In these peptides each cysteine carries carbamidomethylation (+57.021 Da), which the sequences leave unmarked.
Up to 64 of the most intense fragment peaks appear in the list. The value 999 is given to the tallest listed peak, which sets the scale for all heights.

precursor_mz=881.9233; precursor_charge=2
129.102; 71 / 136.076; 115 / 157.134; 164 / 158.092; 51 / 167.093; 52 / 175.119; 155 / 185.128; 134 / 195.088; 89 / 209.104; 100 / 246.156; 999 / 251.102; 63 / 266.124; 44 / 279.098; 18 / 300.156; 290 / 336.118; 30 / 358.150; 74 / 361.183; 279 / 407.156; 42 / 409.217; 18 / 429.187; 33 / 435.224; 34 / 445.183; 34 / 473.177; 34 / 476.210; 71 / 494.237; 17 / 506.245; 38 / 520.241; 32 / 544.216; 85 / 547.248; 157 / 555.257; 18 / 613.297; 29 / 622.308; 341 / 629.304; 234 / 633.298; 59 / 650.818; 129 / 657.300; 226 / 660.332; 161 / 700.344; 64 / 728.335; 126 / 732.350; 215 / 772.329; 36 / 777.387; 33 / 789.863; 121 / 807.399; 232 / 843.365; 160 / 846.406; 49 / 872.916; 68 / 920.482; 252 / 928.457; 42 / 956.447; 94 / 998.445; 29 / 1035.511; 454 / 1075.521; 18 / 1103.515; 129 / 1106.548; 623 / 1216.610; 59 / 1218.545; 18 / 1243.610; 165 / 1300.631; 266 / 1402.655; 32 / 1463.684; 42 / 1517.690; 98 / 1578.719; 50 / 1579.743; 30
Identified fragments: 175.119: y1, 246.156: y2, 361.183: y3, 476.210: y4, 547.248: y5, 660.332: y6, 807.399: y7, 920.482: y8, 1035.511: y9, 1106.548: y10, 1243.610: y11, 622.308: y11 2+, 1300.631: y12, 650.818: y12 2+, 1463.684: y13, 732.350: y13 2+, 1578.719: y14, 789.863: y14 2+, 846.406: y15 2+, 185.128: b2, 300.156: b3, 520.241: b5, 657.300: b6, 728.335: b7, 843.365: b8, 956.447: b9, 1103.515: b10, 1216.610: b11, 1402.655: b13, 1517.690: b14, 158.092: y1-NH3, 613.297: y11-H2O 2+, 157.134: a2, 629.304: a6, 700.344: a7, 928.457: a9, 1075.521: a10, 872.916: p-H2O 2+, 167.093: GH-CO internal, 195.088: GH internal, 209.104: HA internal, 251.102: DY-CO internal, 266.124: GHA internal, 279.098: DY internal, 336.118: DYG internal, 358.150: YGH internal, 429.187: YGHA internal, 473.177: DYGH internal, 136.076: immonium Y
Sequence: ALDYGHADLFLADDAR, probability 99%
Modifications: none | Theoretical neutral mass: 1761.8322 Da | Precursor mass error: -0.1 ppm | Backbone bonds with an ion: 15 of 15 | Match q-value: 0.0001 | Protein match: Lipoprotein (MXAN_2903, Q1D8A9) | Organism: Myxococcus xanthus | Residues the ladder does not order: none

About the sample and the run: This one is from Myxococcus xanthus DK 1622. Sample details: strain: DK1622 derivative. Peptides were produced with trypsin as the protease. Measured on Q Exactive.